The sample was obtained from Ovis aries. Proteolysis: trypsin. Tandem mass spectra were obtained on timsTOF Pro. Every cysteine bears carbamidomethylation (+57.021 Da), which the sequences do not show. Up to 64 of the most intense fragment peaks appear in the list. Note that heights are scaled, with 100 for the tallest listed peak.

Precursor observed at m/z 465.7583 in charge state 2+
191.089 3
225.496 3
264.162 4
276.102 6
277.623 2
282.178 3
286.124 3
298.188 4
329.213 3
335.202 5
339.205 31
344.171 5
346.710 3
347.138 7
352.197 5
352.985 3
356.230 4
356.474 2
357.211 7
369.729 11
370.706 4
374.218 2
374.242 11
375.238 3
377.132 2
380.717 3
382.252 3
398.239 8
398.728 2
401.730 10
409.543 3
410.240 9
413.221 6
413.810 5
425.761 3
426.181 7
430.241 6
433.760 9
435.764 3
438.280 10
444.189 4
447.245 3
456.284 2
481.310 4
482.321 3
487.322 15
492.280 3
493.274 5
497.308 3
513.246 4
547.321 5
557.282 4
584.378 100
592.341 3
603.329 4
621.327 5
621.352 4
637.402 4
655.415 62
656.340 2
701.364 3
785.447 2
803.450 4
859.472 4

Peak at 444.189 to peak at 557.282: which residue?
The gap amounts to 113.093; the matching residue is leucine or isoleucine (L/I) at residue mass 113.084.

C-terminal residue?
That is lysine (K).

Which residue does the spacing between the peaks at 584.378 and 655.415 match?
The spacing comes out at 71.037. That corresponds to alanine (A), residue mass 71.037.

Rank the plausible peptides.
AGM[Oxidation]APLQVK [almost certain, 99%]

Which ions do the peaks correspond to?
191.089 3 unassigned
225.496 3 unassigned
264.162 4 unassigned
276.102 6 b3
277.623 2 unassigned
282.178 3 unassigned
286.124 3 unassigned
298.188 4 unassigned
329.213 3 unassigned
335.202 5 unassigned
339.205 31 internal PLQ
344.171 5 unassigned
346.710 3 unassigned
347.138 7 b4
352.197 5 unassigned
352.985 3 unassigned
356.230 4 y3-H2O
356.474 2 unassigned
357.211 7 y3-NH3
369.729 11 y7-CH4SO²⁺
370.706 4 unassigned
374.218 2 unassigned
374.242 11 y3
375.238 3 unassigned
377.132 2 unassigned
380.717 3 unassigned
382.252 3 unassigned
398.239 8 y8-CH4SO²⁺
398.728 2 unassigned
401.730 10 y7²⁺
409.543 3 unassigned
410.240 9 internal APLQ
413.221 6 unassigned
413.810 5 unassigned
425.761 3 unassigned
426.181 7 b5-H2O
430.241 6 y8²⁺
433.760 9 prec-CH4SO²⁺
435.764 3 unassigned
438.280 10 unassigned
444.189 4 b5
447.245 3 unassigned
456.284 2 unassigned
481.310 4 unassigned
482.321 3 unassigned
487.322 15 y4
492.280 3 unassigned
493.274 5 b6-CH4SO
497.308 3 unassigned
513.246 4 unassigned
547.321 5 unassigned
557.282 4 b6
584.378 100 y5
592.341 3 unassigned
603.329 4 unassigned
621.327 5 unassigned
621.352 4 unassigned
637.402 4 unassigned
655.415 62 y6
656.340 2 unassigned
701.364 3 unassigned
785.447 2 unassigned
803.450 4 unassigned
859.472 4 y8